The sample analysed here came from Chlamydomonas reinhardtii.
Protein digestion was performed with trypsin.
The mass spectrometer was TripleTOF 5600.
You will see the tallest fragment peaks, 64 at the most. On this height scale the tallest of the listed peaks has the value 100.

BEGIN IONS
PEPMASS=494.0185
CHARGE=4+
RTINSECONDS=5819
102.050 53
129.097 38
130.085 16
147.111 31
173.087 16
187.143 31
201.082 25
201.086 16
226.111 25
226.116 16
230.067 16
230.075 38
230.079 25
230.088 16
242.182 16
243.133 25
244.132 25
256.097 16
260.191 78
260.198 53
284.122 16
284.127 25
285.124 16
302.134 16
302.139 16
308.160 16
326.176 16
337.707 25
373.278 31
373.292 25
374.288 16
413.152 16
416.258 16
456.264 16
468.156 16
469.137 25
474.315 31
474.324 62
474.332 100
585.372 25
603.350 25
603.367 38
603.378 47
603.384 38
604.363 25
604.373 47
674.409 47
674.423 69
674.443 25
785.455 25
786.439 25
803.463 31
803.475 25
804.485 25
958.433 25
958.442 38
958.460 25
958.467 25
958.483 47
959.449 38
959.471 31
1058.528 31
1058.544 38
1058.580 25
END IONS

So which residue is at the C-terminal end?
That is lysine (K).

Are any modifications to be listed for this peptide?
Modifications to report: none.

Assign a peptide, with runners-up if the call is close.
DNTGDVDKLVLEAETILK (0.99)

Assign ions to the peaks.
147.111	y1
260.198	y2
373.278	y3
187.143	y3(2+)
474.332	y4
603.367	y5
674.409	y6
337.707	y6(2+)
803.463	y7
230.075	b2
958.442	b9
130.085	y1-NH3
284.122	int. AET-H2O
302.134	int. AET

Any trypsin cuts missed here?
The number of missed sites is 1: after K8.